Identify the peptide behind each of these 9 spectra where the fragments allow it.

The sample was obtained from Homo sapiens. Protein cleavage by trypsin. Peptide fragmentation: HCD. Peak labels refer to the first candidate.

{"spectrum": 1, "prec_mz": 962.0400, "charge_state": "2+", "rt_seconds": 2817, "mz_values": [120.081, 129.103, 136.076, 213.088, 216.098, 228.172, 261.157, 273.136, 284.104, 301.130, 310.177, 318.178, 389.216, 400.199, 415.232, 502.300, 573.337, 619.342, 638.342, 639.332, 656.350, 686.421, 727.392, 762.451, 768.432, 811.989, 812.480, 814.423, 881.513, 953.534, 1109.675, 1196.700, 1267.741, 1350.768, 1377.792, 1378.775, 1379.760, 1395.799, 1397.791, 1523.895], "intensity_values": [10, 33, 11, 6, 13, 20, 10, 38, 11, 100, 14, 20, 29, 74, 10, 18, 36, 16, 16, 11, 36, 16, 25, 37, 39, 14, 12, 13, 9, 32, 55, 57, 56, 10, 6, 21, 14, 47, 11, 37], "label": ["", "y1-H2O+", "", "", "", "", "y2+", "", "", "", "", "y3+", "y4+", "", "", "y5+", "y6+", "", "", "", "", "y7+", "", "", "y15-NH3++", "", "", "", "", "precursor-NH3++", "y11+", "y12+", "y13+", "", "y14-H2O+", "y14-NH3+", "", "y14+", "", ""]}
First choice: ELQR(cit)QASPNIVIALAGNK (confidence 95%)
Monoisotopic mass: 1922.0585 Da
Cleavages seen: 10 of 17
Taxon: Homo sapiens
Neutral mass: 1922.065 Da

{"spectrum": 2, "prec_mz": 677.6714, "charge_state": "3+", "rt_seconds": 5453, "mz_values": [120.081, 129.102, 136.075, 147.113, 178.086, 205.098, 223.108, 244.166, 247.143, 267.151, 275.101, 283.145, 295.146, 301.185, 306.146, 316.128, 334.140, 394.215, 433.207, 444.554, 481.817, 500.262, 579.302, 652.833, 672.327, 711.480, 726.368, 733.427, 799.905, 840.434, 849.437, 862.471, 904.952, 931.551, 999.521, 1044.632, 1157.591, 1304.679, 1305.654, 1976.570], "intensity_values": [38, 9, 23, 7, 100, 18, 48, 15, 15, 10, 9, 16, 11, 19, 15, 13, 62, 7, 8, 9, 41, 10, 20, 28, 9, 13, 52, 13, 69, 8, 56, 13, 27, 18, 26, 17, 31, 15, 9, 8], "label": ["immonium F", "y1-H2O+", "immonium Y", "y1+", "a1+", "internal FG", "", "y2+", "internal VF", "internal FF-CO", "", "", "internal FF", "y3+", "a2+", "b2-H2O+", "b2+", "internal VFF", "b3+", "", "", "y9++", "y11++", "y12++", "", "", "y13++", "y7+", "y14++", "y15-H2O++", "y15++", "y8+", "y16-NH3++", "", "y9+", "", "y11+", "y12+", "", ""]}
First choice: (ac)-YQVFFFGTHETAFLGPK (confidence 99%)
Monoisotopic mass: 2029.9938 Da
Cleavages seen: 11 of 16
Taxon: Homo sapiens
Neutral mass: 2029.992 Da

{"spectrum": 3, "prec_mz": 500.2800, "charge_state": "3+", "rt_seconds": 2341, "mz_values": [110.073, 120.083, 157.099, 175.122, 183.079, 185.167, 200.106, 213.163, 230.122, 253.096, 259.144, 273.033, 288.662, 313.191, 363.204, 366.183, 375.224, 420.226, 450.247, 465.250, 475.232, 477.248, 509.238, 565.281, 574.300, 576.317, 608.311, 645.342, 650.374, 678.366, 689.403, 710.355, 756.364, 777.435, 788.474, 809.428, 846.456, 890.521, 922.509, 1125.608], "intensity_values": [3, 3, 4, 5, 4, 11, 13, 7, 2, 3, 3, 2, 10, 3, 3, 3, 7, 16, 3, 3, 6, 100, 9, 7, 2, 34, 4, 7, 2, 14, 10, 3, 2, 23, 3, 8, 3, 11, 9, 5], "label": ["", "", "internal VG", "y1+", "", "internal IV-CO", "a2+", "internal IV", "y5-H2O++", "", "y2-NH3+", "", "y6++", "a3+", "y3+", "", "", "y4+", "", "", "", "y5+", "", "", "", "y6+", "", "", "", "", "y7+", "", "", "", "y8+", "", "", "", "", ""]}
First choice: (ac)-GQIQEIVLVGGSTR (confidence 99%)
Monoisotopic mass: 1497.8151 Da
Cleavages seen: 7 of 13
Taxon: Homo sapiens
Neutral mass: 1497.818 Da

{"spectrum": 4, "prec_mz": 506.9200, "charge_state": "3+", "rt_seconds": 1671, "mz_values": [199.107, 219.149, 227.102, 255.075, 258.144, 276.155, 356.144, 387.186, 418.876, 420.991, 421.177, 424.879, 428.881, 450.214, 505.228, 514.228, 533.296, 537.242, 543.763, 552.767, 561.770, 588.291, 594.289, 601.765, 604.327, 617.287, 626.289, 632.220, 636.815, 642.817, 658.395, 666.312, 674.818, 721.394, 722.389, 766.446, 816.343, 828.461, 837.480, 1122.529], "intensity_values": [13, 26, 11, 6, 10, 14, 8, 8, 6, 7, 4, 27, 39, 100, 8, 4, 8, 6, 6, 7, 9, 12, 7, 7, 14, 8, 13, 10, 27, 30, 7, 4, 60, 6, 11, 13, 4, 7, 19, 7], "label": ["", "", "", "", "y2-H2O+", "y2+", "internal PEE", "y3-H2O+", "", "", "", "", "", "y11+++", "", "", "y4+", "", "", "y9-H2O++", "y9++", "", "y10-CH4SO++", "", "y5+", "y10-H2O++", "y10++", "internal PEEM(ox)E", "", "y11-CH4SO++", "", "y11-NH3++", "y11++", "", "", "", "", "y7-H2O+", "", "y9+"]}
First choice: AVPEEM(ox)ELAKEEK (confidence 99%)
Monoisotopic mass: 1517.7283 Da
Cleavages seen: 6 of 12
Taxon: Homo sapiens
Neutral mass: 1517.738 Da

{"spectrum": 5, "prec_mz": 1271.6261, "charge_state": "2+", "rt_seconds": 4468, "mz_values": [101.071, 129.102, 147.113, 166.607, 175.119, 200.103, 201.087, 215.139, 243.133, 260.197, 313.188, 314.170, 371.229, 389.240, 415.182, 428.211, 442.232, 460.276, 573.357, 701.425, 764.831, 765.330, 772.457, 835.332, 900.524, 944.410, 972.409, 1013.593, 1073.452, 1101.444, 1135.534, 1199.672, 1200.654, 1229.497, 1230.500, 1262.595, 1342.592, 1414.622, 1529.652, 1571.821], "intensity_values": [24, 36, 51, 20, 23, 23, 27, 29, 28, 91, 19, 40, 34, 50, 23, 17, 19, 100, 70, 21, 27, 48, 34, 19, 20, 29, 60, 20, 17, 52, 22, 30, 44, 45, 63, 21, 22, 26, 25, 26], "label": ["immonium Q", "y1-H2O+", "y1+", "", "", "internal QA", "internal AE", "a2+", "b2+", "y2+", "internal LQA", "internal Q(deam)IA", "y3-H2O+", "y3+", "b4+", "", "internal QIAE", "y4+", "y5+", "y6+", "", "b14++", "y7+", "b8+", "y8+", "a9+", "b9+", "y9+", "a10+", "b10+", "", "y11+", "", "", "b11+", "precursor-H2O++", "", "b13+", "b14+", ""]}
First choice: LEGDASDFHEQ(deam)IADLQAQIAELK (confidence 90%) / LEGDASDFHEQIADLQAQIAELK via the M+1 peak (confidence 5%)
The extra dalton could be deamidation or an isotope peak.
Monoisotopic mass: 2541.2235 Da
Cleavages seen: 17 of 22
Taxon: Homo sapiens
Neutral mass: 2541.238 Da

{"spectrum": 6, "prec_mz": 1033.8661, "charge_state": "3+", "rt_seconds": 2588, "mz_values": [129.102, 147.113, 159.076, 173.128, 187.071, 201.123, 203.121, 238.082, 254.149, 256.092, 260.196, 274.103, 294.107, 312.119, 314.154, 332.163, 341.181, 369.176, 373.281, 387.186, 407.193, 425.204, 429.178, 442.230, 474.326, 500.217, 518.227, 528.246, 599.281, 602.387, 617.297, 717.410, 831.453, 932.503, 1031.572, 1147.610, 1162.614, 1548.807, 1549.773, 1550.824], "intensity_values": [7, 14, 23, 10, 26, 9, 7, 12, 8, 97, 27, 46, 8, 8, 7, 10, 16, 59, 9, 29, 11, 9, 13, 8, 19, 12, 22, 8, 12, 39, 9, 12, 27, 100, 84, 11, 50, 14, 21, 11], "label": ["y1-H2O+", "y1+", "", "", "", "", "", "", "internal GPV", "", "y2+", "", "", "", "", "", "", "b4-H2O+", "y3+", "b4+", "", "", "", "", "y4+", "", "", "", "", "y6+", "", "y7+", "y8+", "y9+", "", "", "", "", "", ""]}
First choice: (ac)-SSLGPVGLDKMLVDDIGDVTITNDGATILK (confidence 45%) / (ac)-SSGLPVGLDKMLVDDIGDVTITNDGATILK (confidence 45%)
These differ by one swap of neighbours.
Neutral mass: 3098.576 Da

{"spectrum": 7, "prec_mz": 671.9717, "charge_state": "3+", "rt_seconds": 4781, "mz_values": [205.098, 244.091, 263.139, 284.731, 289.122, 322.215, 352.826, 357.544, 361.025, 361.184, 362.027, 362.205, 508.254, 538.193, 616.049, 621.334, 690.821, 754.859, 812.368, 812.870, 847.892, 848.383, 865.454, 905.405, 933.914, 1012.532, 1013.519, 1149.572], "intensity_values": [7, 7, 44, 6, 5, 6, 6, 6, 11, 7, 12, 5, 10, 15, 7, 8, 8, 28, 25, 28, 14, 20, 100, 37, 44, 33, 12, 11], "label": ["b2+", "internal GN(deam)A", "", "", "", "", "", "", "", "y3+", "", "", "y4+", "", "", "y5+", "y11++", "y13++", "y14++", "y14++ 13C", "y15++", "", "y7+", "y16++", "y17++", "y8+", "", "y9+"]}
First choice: FGN(deam)ADGAAC(cam)HFPFIFEGR (confidence 99%)
Monoisotopic mass: 2012.8839 Da
Cleavages seen: 12 of 17
Taxon: Homo sapiens
Neutral mass: 2012.893 Da

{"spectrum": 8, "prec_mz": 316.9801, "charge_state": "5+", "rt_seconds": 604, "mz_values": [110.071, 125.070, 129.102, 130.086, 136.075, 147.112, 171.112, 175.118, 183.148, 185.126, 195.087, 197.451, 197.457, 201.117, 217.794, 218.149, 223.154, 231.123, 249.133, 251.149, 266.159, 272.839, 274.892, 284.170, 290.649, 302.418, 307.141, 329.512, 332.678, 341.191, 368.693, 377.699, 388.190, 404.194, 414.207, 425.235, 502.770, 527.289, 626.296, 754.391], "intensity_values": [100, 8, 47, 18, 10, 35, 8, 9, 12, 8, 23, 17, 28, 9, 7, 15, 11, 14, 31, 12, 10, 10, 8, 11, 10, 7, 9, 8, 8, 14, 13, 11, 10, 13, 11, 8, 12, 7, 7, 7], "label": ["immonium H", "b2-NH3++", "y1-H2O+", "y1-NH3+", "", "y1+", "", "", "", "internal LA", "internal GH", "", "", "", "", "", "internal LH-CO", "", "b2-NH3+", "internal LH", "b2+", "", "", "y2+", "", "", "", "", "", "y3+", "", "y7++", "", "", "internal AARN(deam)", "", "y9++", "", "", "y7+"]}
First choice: KHTPLHLAARN(deam)GHK (confidence 90%)
Monoisotopic mass: 1579.8695 Da
Cleavages seen: 6 of 13
Neutral mass: 1579.864 Da

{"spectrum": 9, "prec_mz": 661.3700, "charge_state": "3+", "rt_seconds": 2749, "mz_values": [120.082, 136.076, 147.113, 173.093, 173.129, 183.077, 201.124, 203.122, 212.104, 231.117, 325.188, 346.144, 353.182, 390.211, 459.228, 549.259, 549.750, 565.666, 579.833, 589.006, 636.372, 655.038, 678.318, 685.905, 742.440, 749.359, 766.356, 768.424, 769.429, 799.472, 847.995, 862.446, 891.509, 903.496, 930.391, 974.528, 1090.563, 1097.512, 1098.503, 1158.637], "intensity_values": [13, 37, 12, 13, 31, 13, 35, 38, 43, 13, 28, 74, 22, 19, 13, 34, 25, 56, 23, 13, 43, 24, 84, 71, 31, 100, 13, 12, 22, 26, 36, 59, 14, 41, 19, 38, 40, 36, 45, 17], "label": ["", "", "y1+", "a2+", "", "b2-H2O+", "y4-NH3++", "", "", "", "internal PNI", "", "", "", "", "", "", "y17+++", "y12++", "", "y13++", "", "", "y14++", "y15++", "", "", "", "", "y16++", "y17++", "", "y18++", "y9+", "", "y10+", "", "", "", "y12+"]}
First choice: Q(deam)ASPNIVIALAGNKADLASK (confidence 98%)
Monoisotopic mass: 1981.0844 Da
Cleavages seen: 10 of 19
Taxon: Homo sapiens
Neutral mass: 1981.088 Da